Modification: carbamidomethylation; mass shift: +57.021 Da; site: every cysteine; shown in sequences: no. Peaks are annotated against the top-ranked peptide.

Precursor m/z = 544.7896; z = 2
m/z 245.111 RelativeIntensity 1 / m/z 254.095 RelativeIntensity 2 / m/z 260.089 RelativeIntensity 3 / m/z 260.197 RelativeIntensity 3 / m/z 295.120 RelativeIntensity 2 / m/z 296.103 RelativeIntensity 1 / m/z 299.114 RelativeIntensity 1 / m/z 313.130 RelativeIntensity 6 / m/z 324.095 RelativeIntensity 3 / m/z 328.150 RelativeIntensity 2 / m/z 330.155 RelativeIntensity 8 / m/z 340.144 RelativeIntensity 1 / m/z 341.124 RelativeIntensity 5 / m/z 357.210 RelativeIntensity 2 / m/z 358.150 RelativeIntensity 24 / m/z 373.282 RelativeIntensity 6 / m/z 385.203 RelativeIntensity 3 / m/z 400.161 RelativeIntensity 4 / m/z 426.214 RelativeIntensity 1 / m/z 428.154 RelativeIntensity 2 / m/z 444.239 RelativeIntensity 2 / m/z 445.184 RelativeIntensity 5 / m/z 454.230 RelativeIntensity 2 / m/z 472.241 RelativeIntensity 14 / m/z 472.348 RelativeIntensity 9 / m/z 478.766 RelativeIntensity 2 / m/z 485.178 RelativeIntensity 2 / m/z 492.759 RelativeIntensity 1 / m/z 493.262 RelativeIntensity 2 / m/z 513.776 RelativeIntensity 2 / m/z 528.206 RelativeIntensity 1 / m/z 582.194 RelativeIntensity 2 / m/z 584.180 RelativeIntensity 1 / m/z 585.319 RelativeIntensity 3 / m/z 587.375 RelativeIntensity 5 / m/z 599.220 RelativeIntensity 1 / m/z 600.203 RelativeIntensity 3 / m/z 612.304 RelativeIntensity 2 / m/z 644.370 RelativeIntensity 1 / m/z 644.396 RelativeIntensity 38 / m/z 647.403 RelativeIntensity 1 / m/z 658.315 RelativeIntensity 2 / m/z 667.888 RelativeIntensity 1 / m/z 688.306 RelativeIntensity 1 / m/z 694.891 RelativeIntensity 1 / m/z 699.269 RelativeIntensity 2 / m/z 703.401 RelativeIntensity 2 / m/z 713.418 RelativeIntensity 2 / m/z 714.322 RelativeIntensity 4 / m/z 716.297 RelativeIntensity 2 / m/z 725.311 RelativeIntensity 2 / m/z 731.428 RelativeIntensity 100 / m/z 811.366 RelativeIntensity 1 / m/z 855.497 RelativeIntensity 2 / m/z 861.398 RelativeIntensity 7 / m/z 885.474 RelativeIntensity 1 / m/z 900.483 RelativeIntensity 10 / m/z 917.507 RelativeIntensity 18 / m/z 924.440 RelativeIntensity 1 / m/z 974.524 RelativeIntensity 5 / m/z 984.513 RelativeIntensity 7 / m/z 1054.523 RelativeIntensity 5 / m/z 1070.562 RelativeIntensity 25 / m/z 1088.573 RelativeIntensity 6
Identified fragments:
260.089 → internal-SGD
260.197 → y2
330.155 → a3
341.124 → b3-NH3
357.210 → y7-H2O^2
358.150 → b3
373.282 → y3
428.154 → b4-NH3
445.184 → b4
472.348 → y4
478.766 → y9-H2O^2
485.178 → b5-NH3
587.375 → y5
599.220 → b6-H2O
600.203 → b6-NH3
644.396 → y6
688.306 → a7
699.269 → b7-NH3
713.418 → y7-H2O
716.297 → b7
731.428 → y7
811.366 → b8-H2O
900.483 → y8-NH3
917.507 → y8
974.524 → y9
1088.573 → parent
Call: NGWSGDVIIK
Est. probability: 99%
Molecular formula: C49H77N13O15 | Precursor error: -1.4 ppm | Share of listed intensity explained: 68% | Bonds covered: 8 of 9 | Protein match: Tricalbin-1 (TCB1, Q12466) | Residues: 904-913 | Order not fixed by the main ion series: I9-K10

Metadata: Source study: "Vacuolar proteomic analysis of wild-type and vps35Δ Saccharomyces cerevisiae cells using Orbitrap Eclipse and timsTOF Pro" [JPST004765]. The sample derives from Saccharomyces cerevisiae. Vacuoles isolated from stationary-phase yeast cells; label-free LC-MS/MS acquired on Orbitrap Eclipse and timsTOF Pro for cross-validation. Experimental condition: strain: BY4741; material: isolated vacuoles; genotype: wild type; time: stationary phase. Proteins were proteolysed with trypsin.